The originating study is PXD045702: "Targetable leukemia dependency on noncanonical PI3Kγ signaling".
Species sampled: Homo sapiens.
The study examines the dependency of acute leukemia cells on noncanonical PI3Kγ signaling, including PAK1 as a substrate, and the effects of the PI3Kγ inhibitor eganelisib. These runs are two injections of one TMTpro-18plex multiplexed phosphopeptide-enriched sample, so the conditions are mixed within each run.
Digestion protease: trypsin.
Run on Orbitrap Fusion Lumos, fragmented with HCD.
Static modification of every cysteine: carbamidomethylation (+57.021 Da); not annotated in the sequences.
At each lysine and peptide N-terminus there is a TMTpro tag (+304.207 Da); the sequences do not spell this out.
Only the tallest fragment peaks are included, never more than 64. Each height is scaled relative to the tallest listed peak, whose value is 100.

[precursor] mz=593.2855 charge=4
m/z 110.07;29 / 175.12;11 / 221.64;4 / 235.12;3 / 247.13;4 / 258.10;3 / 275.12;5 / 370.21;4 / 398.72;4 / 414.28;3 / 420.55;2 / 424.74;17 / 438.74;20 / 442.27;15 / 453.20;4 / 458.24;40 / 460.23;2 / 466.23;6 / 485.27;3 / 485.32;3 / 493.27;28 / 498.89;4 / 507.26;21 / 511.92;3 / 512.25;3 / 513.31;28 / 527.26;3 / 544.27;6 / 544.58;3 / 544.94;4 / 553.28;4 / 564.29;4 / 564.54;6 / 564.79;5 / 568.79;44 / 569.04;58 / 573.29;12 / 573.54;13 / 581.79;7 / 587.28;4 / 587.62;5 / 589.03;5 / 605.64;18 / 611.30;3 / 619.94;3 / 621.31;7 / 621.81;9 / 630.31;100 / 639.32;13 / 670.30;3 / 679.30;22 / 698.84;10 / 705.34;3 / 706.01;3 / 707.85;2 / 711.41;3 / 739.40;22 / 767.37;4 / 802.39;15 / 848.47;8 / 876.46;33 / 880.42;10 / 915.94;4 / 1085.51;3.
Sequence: HAPEHHPGHGDRLS(ph)PGER
Certainty: 99%
Formula: C91[13C]7H150N33[15N]2O32P
Calculated mass: 2369.1099 Da
Intensity explained: 74%
Cleavages seen: 8 of 17
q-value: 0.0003
Taxon: Homo sapiens
Stretches of unproven order: P3-E4, P7-R12, L13-S14, P15-E17
Interpreted peaks:
m/z 110.07;29 (imm(H)) / 175.12;11 (y1) / 221.64;4 (b1 2+) / 235.12;3 (HP internal) / 247.13;4 (HH-CO internal) / 258.10;3 (?) / 275.12;5 (HH internal) / 370.21;4 (b4 2+) / 398.72;4 (y7-H3PO4 2+) / 414.28;3 (a1) / 420.55;2 (?) / 424.74;17 (?) / 438.74;20 (b5 2+) / 442.27;15 (b1) / 453.20;4 (y12 3+) / 458.24;40 (y4) / 460.23;2 (?) / 466.23;6 (?) / 485.27;3 (?) / 485.32;3 (a2) / 493.27;28 (?) / 498.89;4 (y13 3+) / 507.26;21 (b6 2+) / 511.92;3 (?) / 512.25;3 (?) / 513.31;28 (b2) / 527.26;3 (y5-H3PO4) / 544.27;6 (?) / 544.58;3 (y14 3+) / 544.94;4 (b12 3+) / 553.28;4 (y10-H3PO4 2+) / 564.29;4 (?) / 564.54;6 (?) / 564.79;5 (?) / 568.79;44 (precursor-H3PO4 4+) / 569.04;58 (precursor-H3PO4 4+ 13C) / 573.29;12 (?) / 573.54;13 (?) / 581.79;7 (y11-H3PO4 2+) / 587.28;4 (?) / 587.62;5 (?) / 589.03;5 (precursor-NH3 4+) / 605.64;18 (?) / 611.30;3 (?) / 619.94;3 (y16 3+) / 621.31;7 (?) / 621.81;9 (?) / 630.31;100 (y12-H3PO4 2+) / 639.32;13 (?) / 670.30;3 (y12-H2O 2+) / 679.30;22 (y12 2+) / 698.84;10 (y13-H3PO4 2+) / 705.34;3 (?) / 706.01;3 (?) / 707.85;2 (?) / 711.41;3 (a4) / 739.40;22 (b4) / 767.37;4 (y14-H3PO4 2+) / 802.39;15 (?) / 848.47;8 (a5) / 876.46;33 (b5) / 880.42;10 (y16-H3PO4 2+) / 915.94;4 (y17-H3PO4 2+) / 1085.51;3 (?).